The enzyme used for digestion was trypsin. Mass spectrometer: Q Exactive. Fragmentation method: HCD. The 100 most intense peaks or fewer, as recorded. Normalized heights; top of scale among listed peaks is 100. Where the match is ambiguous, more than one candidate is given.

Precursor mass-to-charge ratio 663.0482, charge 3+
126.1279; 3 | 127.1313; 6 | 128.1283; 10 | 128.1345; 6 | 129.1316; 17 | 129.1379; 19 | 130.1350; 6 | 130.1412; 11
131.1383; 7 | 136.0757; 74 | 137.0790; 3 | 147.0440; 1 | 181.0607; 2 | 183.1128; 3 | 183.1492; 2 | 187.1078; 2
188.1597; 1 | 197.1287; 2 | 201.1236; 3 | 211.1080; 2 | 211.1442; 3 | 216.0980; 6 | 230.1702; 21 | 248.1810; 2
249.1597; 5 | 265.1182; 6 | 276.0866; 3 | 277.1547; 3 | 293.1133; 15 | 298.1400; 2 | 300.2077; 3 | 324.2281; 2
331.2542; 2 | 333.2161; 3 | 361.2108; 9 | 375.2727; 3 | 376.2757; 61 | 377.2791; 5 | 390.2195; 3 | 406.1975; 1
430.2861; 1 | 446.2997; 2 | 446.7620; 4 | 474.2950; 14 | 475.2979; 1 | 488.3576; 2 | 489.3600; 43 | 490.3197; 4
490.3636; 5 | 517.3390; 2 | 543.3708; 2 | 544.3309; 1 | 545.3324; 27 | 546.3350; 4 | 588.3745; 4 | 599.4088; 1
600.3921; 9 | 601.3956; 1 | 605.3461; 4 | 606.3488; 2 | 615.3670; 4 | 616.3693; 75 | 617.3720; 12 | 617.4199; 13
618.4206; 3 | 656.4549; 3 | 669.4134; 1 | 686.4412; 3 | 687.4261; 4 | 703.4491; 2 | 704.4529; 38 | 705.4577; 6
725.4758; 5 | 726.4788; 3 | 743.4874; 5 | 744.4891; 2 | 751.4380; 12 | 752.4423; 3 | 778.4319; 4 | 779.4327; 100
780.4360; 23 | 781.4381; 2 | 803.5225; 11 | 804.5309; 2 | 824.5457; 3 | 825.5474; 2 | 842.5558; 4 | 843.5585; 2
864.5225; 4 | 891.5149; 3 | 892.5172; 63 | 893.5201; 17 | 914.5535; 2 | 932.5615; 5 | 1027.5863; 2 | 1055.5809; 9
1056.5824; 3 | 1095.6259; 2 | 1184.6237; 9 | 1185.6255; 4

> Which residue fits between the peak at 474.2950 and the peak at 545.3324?
Observed 71.0374, residue mass 71.0371, matched to alanine (A).

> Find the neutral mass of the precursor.
It is 1986.123 Da, since (m/z − 1.00728) × 3 gives that value.

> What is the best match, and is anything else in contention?
[TMT6plex]-MLAAYLYEVSQLK[TMT6plex] 99%

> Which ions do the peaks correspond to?
reporter ion	126.1279
reporter ion	127.1313
reporter ion	128.1283
reporter ion	128.1345
reporter ion	129.1316
reporter ion	129.1379
reporter ion	130.1350
reporter ion	130.1412
reporter ion	131.1383
imm. Y	136.0757
imm. Y isotope	137.0790
internal VS	187.1078
internal SQ	216.0980
tag ion	230.1702
internal YL-CO	249.1597
internal YE-CO	265.1182
internal YL	277.1547
internal YE	293.1133
a(1)+	333.2161
b(1)+	361.2108
y(1)+	376.2757
y(1)+ isotope	377.2791
internal LYE	406.1975
a(2)+	446.2997
b(2)+	474.2950
b(2)+ isotope	475.2979
y(2)+	489.3600
y(2)+ isotope	490.3636
a(3)+	517.3390
b(3)+	545.3324
b(3)+ isotope	546.3350
a(4)+	588.3745
y(3)-H2O+	599.4088
y(3)-NH3+	600.3921
y(3)-NH3+ isotope	601.3956
b(4)+	616.3693
b(4)+ isotope	617.3720
y(3)+	617.4199
y(3)+ isotope	618.4206
y(4)-H2O+	686.4412
y(4)-NH3+	687.4261
y(4)+	704.4529
y(4)+ isotope	705.4577
a(5)+	751.4380
a(5)+ isotope	752.4423
b(5)+	779.4327
b(5)+ isotope	780.4360
b(5)+ 2nd isotope	781.4381
y(5)+	803.5225
y(5)+ isotope	804.5309
a(6)+	864.5225
b(6)+	892.5172
b(6)+ isotope	893.5201
y(6)-H2O+	914.5535
y(6)+	932.5615
a(7)+	1027.5863
b(7)+	1055.5809
b(7)+ isotope	1056.5824
y(7)+	1095.6259
b(8)+	1184.6237
b(8)+ isotope	1185.6255

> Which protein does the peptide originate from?
Cytosolic non-specific dipeptidase (CNDP2, Q96KP4), residues 462 to 474.

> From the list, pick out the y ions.
y1, y2, y3, y4, y5, y6 and y7.